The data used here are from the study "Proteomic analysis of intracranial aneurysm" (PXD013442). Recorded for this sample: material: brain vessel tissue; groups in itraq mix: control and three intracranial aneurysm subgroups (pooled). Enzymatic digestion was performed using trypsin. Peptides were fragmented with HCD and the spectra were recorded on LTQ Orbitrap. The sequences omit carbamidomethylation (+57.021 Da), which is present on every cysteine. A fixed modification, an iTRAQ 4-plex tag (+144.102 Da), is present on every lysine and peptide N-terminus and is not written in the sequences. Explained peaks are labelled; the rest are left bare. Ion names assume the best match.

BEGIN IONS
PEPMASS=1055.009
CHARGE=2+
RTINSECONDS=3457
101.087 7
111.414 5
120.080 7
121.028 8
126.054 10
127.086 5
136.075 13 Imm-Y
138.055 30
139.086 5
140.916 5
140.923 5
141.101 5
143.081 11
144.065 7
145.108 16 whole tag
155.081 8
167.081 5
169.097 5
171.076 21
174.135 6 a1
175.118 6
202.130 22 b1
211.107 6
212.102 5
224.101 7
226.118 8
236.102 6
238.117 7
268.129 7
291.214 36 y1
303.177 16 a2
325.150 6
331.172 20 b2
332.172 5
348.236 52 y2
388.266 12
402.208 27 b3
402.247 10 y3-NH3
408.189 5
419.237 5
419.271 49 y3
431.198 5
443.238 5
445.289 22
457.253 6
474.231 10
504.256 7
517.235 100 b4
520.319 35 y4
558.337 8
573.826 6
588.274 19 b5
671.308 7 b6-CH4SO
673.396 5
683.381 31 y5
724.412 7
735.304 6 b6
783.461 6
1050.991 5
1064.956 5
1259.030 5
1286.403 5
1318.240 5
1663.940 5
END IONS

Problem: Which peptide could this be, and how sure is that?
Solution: GEADAM(+15.99)SLDGGYVYTAGK
ID confidence: very high, 99%

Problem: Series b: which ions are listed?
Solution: b1, b2, b3, b4, b5 and b6.

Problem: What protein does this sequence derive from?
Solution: Lactotransferrin (LTF, P02788), residues 406 to 423.

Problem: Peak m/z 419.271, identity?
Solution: At m/z 419.271 the ion is y3, which denotes the last 3 residues (AGK), charge 1+.